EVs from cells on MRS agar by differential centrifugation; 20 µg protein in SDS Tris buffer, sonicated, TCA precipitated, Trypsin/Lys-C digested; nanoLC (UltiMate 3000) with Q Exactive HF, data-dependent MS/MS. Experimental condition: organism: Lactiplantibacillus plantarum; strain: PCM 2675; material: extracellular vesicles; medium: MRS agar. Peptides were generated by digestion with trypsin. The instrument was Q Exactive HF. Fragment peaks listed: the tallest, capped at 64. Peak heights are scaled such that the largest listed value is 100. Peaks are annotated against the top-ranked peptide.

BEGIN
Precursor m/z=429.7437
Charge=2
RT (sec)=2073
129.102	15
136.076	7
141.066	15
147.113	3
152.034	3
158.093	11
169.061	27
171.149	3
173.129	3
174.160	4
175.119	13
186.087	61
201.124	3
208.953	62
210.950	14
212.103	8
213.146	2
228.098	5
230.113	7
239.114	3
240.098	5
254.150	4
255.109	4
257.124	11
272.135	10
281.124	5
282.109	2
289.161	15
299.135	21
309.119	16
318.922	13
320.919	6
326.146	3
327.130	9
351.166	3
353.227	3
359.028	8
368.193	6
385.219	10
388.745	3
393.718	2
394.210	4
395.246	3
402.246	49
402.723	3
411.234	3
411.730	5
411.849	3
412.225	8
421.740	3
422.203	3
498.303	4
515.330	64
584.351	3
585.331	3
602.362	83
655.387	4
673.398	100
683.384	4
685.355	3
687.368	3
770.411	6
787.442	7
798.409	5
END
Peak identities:
158.093  a2
169.061  b2-17
173.129  int SL-28
175.119  y1
186.087  b2
201.124  int SL
239.114  b3-18
240.098  b3-17
257.124  b3
272.135  y2-17
289.161  y2
326.146  b4-18
327.130  b4-17
385.219  y3-17
402.246  y3
498.303  y4-17
515.330  y4
584.351  y5-18
585.331  y5-17
602.362  y5
655.387  y6-18
673.398  y6
770.411  y7-17
787.442  y7
Ranking:
1) ANASLLNR 99%
Chemical formula: C35H63N13O12 | Error: +1.1 ppm | Share of listed intensity explained: 63% | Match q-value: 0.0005 | Neutral mass: 857.473 Da | Order not fixed by the main ion series: none